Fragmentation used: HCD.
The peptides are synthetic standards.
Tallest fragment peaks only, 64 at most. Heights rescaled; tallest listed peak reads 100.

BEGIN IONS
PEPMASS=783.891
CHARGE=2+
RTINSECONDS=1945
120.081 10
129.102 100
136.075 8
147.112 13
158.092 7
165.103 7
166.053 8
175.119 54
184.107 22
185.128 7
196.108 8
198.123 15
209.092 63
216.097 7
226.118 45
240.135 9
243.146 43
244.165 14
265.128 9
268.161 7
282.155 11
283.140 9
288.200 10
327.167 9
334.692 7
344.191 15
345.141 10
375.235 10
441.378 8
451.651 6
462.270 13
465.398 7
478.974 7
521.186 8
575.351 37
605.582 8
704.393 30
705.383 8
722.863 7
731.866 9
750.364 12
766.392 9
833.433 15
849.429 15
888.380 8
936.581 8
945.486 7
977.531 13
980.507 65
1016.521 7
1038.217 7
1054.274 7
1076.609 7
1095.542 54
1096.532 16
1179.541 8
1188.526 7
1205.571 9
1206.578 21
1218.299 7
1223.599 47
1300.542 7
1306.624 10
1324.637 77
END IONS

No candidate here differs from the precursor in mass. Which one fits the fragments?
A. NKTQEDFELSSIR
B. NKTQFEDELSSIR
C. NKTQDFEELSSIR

The answer is C. Tally of matched b and y ions: 11 for A, 11 for B and 13 for C.

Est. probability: 99%
Fragment ions: 175.12 is y1, 288.20 is y2, 375.24 is y3, 462.27 is y4, 575.35 is y5, 704.39 is y6, 833.43 is y7, 980.51 is y8, 1095.54 is y9, 1223.60 is y10, 1324.64 is y11, 243.15 is b2, 344.19 is b3, 158.09 is y1-NH3, 1205.57 is y10-H2O, 1206.58 is y10-NH3, 1306.62 is y11-H2O, 226.12 is b2-NH3, 327.17 is b3-NH3, 345.14 is TQD internal, 521.19 is DFEE internal, 120.08 is imm. F